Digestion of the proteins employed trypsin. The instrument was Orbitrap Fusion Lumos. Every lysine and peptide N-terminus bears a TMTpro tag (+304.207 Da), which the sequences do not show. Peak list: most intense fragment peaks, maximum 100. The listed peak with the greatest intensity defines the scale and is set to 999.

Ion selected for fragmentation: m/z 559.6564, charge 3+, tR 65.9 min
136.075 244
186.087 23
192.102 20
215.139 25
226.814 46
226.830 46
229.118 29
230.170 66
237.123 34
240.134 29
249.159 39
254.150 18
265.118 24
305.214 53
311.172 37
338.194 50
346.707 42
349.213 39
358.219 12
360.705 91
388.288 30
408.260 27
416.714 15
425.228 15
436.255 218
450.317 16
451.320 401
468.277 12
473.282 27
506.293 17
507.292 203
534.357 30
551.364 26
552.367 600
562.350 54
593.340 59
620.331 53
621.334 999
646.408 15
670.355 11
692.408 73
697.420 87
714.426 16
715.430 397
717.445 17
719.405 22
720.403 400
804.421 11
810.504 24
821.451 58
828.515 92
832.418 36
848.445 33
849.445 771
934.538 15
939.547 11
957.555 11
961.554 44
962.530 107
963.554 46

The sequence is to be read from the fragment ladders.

For the precursor at m/z 559.6564 in charge state 3+, the neutral mass is 1675.947 Da.

y series, C-terminal end first, starting from the mass of water plus a proton (19.018):
y1 451.320: +432.302 = K(+304.21)
y2 552.367: +101.047 = T
y3 715.430: +163.063 = Y
y4 828.515: +113.085 = L/I
y5 957.555: +129.040 = E
Last y ion to whole peptide (MH+): 719.40 = an unresolved gap

Stepping through the b ions from the N-terminus, beginning from a proton (1.007):
b1 436.255: +435.248 = M with the terminal +304.21
b2 507.292: +71.037 = A
b3 621.334: +114.042 = N
b4 720.403: +99.069 = V
b5 849.445: +129.042 = E
b6 962.530: +113.085 = L/I
From the last b ion to the whole peptide (MH+ - H2O): 696.41 = an unresolved gap

The spectrum matches MANVEIYTK, whose calculated mass is 1675.946 Da. The ladders do not distinguish L from I.

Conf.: 99%
Fragment annotation: 136.08 imm. Y | 186.09 AN internal | 229.12 VE internal | 237.12 YT-CO internal | 265.12 YT internal | 305.21 cleaved tag | 349.21 y3-H2O 2+ | 358.22 y3 2+ | 408.26 a1 | 436.26 b1 | 451.32 y1 | 507.29 b2 | 534.36 y2-H2O | 552.37 y2 | 593.34 a3 | 621.33 b3 | 692.41 a4 | 697.42 y3-H2O | 715.43 y3 | 720.40 b4 | 810.50 y4-H2O | 821.45 a5 | 828.52 y4 | 832.42 b5-NH3 | 849.45 b5 | 934.54 a6 | 939.55 y5-H2O | 957.56 y5 | 962.53 b6